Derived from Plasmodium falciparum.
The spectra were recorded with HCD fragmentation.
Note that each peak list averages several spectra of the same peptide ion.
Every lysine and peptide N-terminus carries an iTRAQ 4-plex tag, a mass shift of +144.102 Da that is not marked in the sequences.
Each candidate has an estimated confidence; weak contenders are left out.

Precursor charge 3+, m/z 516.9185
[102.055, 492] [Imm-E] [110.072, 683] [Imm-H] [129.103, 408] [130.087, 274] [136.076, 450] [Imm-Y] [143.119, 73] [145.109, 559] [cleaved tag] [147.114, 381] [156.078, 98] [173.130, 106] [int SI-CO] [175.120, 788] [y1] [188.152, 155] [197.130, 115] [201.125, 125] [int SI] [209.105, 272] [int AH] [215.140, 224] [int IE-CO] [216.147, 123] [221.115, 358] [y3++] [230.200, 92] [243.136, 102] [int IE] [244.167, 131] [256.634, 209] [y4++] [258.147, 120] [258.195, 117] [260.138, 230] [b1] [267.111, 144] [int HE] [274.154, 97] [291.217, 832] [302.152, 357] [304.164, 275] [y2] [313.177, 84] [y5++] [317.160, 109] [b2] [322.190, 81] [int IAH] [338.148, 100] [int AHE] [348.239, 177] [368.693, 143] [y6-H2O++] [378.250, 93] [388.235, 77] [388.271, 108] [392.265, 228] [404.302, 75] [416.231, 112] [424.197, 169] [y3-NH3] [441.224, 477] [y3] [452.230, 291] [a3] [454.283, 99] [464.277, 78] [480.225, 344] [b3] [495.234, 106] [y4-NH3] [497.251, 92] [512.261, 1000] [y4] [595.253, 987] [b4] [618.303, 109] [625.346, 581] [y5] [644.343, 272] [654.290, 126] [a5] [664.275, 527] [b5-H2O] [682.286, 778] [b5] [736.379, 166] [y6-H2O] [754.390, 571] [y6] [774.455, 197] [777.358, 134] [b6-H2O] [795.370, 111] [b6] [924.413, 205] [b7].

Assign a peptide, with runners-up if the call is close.
DGYDSIEIAHER (99%)